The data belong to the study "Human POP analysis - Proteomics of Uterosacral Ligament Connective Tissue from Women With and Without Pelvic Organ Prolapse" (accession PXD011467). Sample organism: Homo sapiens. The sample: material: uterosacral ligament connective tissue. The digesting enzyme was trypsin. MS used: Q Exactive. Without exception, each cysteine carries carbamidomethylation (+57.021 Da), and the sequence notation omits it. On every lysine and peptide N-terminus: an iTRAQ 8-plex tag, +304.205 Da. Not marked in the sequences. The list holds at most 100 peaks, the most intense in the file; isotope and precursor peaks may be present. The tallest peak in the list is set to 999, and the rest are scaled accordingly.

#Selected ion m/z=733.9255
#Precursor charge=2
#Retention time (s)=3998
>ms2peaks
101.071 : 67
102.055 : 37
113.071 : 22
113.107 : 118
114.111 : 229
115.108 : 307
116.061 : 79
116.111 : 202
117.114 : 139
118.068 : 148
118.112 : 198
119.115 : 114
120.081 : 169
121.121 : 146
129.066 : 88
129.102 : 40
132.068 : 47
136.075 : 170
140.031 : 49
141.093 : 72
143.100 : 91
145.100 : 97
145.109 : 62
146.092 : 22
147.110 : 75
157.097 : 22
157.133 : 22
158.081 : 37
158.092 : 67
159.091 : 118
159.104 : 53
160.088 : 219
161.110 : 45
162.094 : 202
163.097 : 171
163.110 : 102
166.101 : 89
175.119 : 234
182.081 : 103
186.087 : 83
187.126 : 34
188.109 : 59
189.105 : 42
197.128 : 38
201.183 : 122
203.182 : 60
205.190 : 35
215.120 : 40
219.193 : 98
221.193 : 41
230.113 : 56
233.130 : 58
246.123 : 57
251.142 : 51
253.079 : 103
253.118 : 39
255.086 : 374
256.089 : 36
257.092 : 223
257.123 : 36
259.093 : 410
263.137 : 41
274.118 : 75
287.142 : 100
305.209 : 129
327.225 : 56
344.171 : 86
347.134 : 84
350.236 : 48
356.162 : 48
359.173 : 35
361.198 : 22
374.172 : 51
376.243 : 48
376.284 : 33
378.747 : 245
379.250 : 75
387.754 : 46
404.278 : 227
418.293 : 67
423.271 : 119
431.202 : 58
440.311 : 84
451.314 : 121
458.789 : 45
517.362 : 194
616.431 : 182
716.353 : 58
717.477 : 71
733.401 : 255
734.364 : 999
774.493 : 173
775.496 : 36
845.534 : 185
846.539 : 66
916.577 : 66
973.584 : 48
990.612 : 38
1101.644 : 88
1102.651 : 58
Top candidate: VLVTGAAGQIAY - 0.99
PTMs: only the fixed ones
Formula: C60[13C]7H111N16[15N]O19
Monoisotopic mass: 1465.8447 Da
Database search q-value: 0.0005
Protein's organism: Homo sapiens
Precursor neutral mass: 1465.836 Da
Residues the ladder does not order: none
Assigned peaks:
tag reporter	115.108
tag reporter	114.111
b1	404.278
tag reporter	116.111
tag reporter	118.112
b2	517.362
b6	845.534
b3	616.431
b5	774.493
Y immonium	136.075
tag reporter	121.121
tag reporter	117.114
cleaved tag	305.209
tag reporter	113.107
tag reporter	119.115
y1	182.081
b9	1101.644
b4	717.477
Q immonium	101.071
b6 M+1	846.539
b7	916.577
b9 M+1	1102.651
int TGA	230.113
b8	973.584
y2	253.118
b5 M+1	775.496
int AGQ	257.123
a1	376.284